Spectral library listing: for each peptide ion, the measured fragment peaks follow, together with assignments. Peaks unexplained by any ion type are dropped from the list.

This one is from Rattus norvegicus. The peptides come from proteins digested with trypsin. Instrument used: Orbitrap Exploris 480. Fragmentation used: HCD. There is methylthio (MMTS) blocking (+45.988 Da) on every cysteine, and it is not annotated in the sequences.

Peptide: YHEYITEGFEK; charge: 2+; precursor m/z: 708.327
> Mz=110.07; int=182; id=immonium H
> Mz=120.08; int=104; id=immonium F
> Mz=129.10; int=100; id=y1-H2O
> Mz=130.09; int=77; id=y1-NH3
> Mz=136.08; int=70; id=immonium Y
> Mz=147.11; int=159; id=y1
> Mz=239.11; int=26; id=int HE-CO
> Mz=249.10; int=17; id=int HE-H2O
> Mz=258.14; int=85; id=y2-H2O
> Mz=267.11; int=94; id=int HE
> Mz=273.13; int=234; id=a2
> Mz=276.16; int=91; id=y2
> Mz=288.12; int=20; id=int TEG
> Mz=293.11; int=15; id=int EY
> Mz=301.13; int=999; id=b2
> Mz=334.14; int=13; id=int EGF
> Mz=412.16; int=45; id=b3-H2O
> Mz=423.22; int=51; id=y3
> Mz=430.17; int=405; id=b3
> Mz=480.25; int=191; id=y4
> Mz=543.26; int=20; id=int HEYI
> Mz=565.24; int=28; id=a4
> Mz=591.28; int=18; id=y5-H2O
> Mz=593.23; int=100; id=b4
> Mz=609.29; int=97; id=y5
> Mz=617.79; int=22; id=y10-H2O^2
> Mz=626.80; int=599; id=y10^2
> Mz=678.32; int=27; id=a5
> Mz=693.32; int=25; id=y6-NH3
> Mz=699.32; int=63; id=p-H2O^2
> Mz=706.32; int=75; id=b5
> Mz=710.33; int=233; id=y6
> Mz=789.36; int=20; id=b6-H2O
> Mz=807.36; int=24; id=b6
> Mz=823.42; int=173; id=y7
> Mz=918.40; int=22; id=b7-H2O
> Mz=936.41; int=27; id=b7
> Mz=968.48; int=15; id=y8-H2O
> Mz=986.48; int=441; id=y8
> Mz=993.43; int=66; id=b8
> Mz=1097.51; int=96; id=y9-H2O
> Mz=1112.50; int=17; id=a9
> Mz=1115.53; int=849; id=y9
> Mz=1140.50; int=43; id=b9
> Mz=1252.58; int=23; id=y10
> Mz=1269.54; int=39; id=b10
Conf.: confident, 99%

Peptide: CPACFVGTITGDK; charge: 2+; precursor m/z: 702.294
> Mz=120.08; int=999; id=immonium F
> Mz=129.10; int=377; id=y1-H2O
> Mz=147.11; int=610; id=y1
> Mz=219.06; int=511; id=a2
> Mz=247.06; int=554; id=b2
> Mz=318.09; int=689; id=b3
> Mz=420.21; int=289; id=y4
> Mz=467.09; int=242; id=b4
> Mz=627.80; int=335; id=y12^2
> Mz=691.36; int=978; id=y7
> Mz=790.43; int=671; id=y8
> Mz=937.50; int=682; id=y9
> Mz=1086.50; int=820; id=y10
> Mz=1157.54; int=553; id=y11
Conf.: confident, 99%

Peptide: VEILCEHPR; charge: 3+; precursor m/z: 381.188
> Mz=110.07; int=553; id=immonium H
> Mz=175.12; int=269; id=y1
> Mz=199.18; int=336; id=int IL-CO
> Mz=201.12; int=583; id=a2
> Mz=215.14; int=485; id=int EI-CO
> Mz=225.12; int=58; id=int EI-H2O
> Mz=227.17; int=117; id=int IL
> Mz=229.12; int=288; id=b2
> Mz=243.13; int=182; id=int EI
> Mz=255.15; int=53; id=y2-NH3
> Mz=272.17; int=399; id=y2
> Mz=344.14; int=153; id=y5^2
> Mz=400.68; int=299; id=y6^2
> Mz=409.23; int=230; id=y3
> Mz=512.74; int=99; id=y8-H2O^2
> Mz=538.27; int=242; id=y4
> Mz=687.27; int=999; id=y5
> Mz=800.35; int=705; id=y6
Conf.: confident, 99%